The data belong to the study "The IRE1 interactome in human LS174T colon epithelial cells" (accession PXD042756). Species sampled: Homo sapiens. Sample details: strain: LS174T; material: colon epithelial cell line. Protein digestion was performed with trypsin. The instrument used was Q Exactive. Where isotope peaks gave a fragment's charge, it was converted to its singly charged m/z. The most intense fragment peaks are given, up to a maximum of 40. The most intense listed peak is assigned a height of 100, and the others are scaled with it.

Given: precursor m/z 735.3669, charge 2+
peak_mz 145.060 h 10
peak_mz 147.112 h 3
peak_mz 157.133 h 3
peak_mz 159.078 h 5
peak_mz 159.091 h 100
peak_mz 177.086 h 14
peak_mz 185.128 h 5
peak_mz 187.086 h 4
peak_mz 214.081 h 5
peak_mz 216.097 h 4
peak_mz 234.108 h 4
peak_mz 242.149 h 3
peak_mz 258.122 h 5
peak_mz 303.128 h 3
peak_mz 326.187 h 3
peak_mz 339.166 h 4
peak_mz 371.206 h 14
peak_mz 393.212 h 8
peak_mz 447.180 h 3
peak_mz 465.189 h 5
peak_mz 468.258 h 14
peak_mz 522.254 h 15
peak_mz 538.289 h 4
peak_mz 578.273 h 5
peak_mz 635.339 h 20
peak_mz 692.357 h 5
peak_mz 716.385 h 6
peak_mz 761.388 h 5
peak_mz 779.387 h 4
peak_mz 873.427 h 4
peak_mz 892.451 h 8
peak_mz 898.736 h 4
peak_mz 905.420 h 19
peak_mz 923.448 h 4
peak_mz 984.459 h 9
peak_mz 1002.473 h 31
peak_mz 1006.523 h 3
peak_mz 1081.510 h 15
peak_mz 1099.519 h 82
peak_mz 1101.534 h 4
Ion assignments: 177.086: y2+, 234.108: y3+, 465.189: y6+, 578.273: y7+, 905.420: y10+, 1002.473: y11+, 1099.519: y12+, 185.128: b2+, 371.206: b3+, 468.258: b4+, 892.451: b8+, 159.078: y2-H2O+, 216.097: y3-H2O+, 303.128: y4-H2O+, 447.180: y6-H2O+, 984.459: y11-H2O+, 1081.510: y12-H2O+, 157.133: a2+, 145.060: int. GS, 258.122: int. AW, 393.212: int. PPPT, 522.254: int. PPPTE, 538.289: int. PPTEL, 635.339: int. PPPTEL, 159.091: imm(W)
Sequence: IAWPPPTELGSSGSA
How sure: 99%
PTMs: none
Monoisotopic mass: 1468.7198 Da
Explained intensity: 87%
Termini: one end was not made by the enzyme
Residues whose order the peaks leave open: I1-A2, P6-E8, G10-S12, S14-A15